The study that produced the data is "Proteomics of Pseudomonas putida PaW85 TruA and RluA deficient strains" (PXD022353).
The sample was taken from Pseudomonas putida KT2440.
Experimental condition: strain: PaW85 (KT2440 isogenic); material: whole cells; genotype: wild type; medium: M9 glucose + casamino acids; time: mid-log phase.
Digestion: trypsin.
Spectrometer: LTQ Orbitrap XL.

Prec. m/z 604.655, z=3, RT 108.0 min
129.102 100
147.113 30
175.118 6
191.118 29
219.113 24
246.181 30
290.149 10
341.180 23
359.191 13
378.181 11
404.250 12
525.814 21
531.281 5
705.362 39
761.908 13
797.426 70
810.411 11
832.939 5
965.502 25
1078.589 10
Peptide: FAALTNIRDPGQAQGPR
Certainty: 90%
PTMs: none
Molecular formula: C78H126N26O24
Bonds covered: 6 of 16
Observed mass: 1810.943 Da
Stretches of unproven order: T5-D9, P10-P16
Identified fragments:
129.102 100 unassigned
147.113 30 unassigned
175.118 6 y1
191.118 29 a2
219.113 24 b2
246.181 30 unassigned
290.149 10 b3
341.180 23 unassigned
359.191 13 unassigned
378.181 11 unassigned
404.250 12 unassigned
525.814 21 unassigned
531.281 5 unassigned
705.362 39 y13^2
761.908 13 y14^2
797.426 70 y15^2
810.411 11 y8
832.939 5 y16^2
965.502 25 unassigned
1078.589 10 unassigned